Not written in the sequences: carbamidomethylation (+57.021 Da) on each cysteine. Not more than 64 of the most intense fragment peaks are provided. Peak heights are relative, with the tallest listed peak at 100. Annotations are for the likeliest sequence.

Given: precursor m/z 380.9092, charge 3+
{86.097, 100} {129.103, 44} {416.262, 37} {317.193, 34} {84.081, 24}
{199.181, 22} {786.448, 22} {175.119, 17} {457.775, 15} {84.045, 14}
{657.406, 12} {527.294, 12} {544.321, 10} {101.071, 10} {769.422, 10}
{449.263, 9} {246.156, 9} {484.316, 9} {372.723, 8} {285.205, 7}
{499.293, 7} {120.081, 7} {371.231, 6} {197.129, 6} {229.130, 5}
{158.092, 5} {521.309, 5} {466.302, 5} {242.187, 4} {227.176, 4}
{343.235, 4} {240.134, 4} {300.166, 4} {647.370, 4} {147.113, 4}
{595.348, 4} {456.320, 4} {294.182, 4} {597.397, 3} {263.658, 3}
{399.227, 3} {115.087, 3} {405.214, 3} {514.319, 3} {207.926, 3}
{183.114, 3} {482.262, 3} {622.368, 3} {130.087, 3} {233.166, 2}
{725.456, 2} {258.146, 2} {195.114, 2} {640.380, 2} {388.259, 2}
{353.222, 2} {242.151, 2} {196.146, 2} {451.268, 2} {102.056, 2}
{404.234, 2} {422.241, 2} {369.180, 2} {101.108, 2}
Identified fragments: {"86.10": "L/I immonium", "416.26": "y4", "317.19": "y3", "84.08": "K-NH3 immonium", "199.18": "a2", "786.45": "y7", "175.12": "y1", "457.78": "y8++", "84.05": "E-H2O immonium", "657.41": "y6", "527.29": "y5-NH3", "544.32": "y5", "101.07": "Q immonium", "769.42": "y7-NH3", "449.26": "y8-NH3++", "246.16": "y2", "484.32": "b4", "371.23": "internal IKE", "229.13": "y2-NH3", "158.09": "y1-NH3", "466.30": "b4-H2O", "242.19": "internal IK", "227.18": "b2", "240.13": "internal KE-H2O", "300.17": "y3-NH3", "456.32": "a4", "597.40": "b5", "514.32": "y9++", "725.46": "b6", "258.15": "internal KE", "640.38": "y6-NH3", "353.22": "internal IKE-H2O", "242.15": "internal IQ", "102.06": "E immonium", "101.11": "K immonium"}
Candidate sequences: {"LIKEIQVAAR": "99%"}
Calculated mass: 1139.7026 Da
Explained intensity: 75%
Bonds covered: 9 of 9
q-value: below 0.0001
Precursor neutral mass: 1139.706 Da

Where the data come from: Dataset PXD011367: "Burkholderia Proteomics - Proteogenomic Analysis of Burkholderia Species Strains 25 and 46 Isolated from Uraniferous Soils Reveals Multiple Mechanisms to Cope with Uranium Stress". Source species: Burkholderia sp. H5.7(2011). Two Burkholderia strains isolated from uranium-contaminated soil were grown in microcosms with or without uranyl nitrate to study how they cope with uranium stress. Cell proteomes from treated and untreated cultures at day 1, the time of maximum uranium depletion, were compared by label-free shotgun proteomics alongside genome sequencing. Conditions of this sample: strain: SRS-46; genome: SAMN08567954; material: cells; treatment: uranyl nitrate; dose: 1000 µM uranium; time: 1 day; medium: 4 M medium with 0.04% yeast extract. Enzymatic digestion was performed using trypsin. Source instrument: Q Exactive.